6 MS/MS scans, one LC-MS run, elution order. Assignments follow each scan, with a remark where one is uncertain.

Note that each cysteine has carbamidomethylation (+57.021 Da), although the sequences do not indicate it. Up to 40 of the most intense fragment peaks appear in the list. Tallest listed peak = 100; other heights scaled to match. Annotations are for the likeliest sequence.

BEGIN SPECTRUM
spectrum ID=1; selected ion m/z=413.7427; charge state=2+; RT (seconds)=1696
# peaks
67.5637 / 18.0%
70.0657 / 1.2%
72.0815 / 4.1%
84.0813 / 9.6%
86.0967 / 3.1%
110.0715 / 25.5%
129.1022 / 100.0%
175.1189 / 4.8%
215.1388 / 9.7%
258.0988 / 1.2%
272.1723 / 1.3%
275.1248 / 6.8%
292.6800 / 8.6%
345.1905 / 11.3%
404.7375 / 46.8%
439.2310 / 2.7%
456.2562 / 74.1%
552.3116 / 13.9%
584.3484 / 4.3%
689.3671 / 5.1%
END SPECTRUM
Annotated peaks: 456.2562 = y4, 404.7375 = precursor-18^2, 215.1388 = a2, 84.0813 = immonium K-17, 292.6800 = y5^2, 175.1189 = y1, 584.3484 = y5, 86.0967 = immonium L/I, 439.2310 = y4-17, 272.1723 = y2, 70.0657 = immonium P
Candidate: ELKPSPR, moderate
Precursor neutral mass: 825.471 Da

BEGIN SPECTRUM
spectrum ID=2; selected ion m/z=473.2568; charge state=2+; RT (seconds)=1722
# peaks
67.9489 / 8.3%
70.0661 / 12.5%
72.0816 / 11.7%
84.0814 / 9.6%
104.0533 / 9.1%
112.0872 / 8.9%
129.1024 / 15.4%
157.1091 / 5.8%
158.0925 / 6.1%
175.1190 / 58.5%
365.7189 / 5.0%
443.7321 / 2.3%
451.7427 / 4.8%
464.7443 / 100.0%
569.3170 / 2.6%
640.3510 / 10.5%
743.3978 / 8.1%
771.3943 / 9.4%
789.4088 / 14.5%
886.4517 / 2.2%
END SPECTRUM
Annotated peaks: 464.7443 = precursor-17^2, 175.1190 = y1, 789.4088 = y7, 72.0816 = immonium V, 640.3510 = b6, 771.3943 = b7, 104.0533 = immonium M, 112.0872 = immonium R-17, 743.3978 = a7, 158.0925 = y1-17, 157.1091 = y1-18, 569.3170 = b5
Candidate: RAVQNAMR, moderate
Precursor neutral mass: 944.499 Da

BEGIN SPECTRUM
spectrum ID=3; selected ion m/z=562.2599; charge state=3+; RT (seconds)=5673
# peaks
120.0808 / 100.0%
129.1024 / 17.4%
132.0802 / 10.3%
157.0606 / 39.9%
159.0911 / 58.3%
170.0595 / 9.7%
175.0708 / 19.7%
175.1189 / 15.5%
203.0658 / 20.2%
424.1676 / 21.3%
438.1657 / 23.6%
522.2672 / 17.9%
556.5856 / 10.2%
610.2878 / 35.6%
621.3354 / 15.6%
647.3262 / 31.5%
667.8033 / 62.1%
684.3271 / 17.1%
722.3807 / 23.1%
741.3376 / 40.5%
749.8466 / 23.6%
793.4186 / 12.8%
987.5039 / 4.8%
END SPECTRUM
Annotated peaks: 120.0808 = immonium F, 159.0911 = immonium W, 741.3376 = y13-17^2, 438.1657 = b7-17^2, 749.8466 = y13^2, 722.3807 = y6, 522.2672 = y4, 684.3271 = y12^2, 621.3354 = y5, 175.1189 = y1, 793.4186 = y7, 556.5856 = precursor-17^3, 987.5039 = y9
Candidate: WMDQHGHATVEAFR, strong
Chemical formula: C74H105N23O21S
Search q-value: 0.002
Source protein: dihydrouracil dehydrogenase (NAD(+)) (pydA, Q88FQ0)
Precursor neutral mass: 1683.758 Da
Order not fixed by the main ion series: D3-H5, G6-H7, E11-F13

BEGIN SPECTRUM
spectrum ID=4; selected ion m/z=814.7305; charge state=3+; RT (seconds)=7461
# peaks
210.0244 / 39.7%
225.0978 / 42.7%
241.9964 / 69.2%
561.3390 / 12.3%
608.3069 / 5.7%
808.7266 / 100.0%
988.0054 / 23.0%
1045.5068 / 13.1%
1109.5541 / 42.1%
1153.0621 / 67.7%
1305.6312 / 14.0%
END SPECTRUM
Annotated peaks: 808.7266 = precursor-18^3, 1153.0621 = y21^2, 225.0978 = b2, 1109.5541 = y20^2, 988.0054 = y18^2, 1045.5068 = y19^2, 561.3390 = y5
Candidate: HSQDSMQIANQAGERLDSVTVR, weak
Precursor neutral mass: 2441.170 Da

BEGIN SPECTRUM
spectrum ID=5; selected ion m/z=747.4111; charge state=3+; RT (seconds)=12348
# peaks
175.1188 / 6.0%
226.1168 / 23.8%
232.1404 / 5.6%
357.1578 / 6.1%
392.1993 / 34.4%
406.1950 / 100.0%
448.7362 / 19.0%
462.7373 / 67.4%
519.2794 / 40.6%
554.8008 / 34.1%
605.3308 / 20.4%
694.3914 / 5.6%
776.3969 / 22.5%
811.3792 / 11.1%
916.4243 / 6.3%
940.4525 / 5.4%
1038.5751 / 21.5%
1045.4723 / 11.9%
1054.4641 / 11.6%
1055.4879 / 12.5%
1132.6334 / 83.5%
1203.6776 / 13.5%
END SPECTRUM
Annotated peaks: 406.1950 = b7^2, 1132.6334 = y10, 462.7373 = b8^2, 519.2794 = b9^2, 554.8008 = b10^2, 1203.6776 = y11, 811.3792 = b7, 175.1188 = y1, 694.3914 = y6
Candidate: AADRYPHLLAPLDLGFTTLR, strong
Chemical formula: C103H162N28O28
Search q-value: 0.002
Source protein: 2,4-dienoyl-CoA reductase (fadH, Q88LC7)
Precursor neutral mass: 2239.211 Da
Order not fixed by the main ion series: A1-H7, P11-L14, G15-L19

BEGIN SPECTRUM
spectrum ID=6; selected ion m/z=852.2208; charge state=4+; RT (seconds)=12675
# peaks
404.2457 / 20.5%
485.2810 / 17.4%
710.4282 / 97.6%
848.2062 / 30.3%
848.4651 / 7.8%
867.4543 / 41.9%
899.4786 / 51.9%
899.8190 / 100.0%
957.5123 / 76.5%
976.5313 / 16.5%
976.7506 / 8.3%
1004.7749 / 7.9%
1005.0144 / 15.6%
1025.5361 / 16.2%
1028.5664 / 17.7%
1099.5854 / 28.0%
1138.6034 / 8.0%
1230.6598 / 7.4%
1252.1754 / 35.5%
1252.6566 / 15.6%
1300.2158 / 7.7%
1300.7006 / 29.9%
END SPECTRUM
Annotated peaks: 899.8190 = y24^3 iso1, 710.4282 = b7, 899.4786 = y24^3, 404.2457 = b8^2, 485.2810 = b5, 1025.5361 = y18^2, 1138.6034 = y20^2, 1300.2158 = y23^2
Candidate: RAGTVPKPPPELLNNGTIEVVAPFVYSLDRR, weak
Precursor neutral mass: 3404.854 Da

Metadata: Sample from Pseudomonas putida KT2440. Recorded for this sample: strain: PaW85 (KT2440 isogenic); material: whole cells; genotype: truA deletion; medium: M9 glucose + casamino acids; time: mid-log phase. The enzyme used for digestion was trypsin. MS/MS acquired on LTQ Orbitrap XL.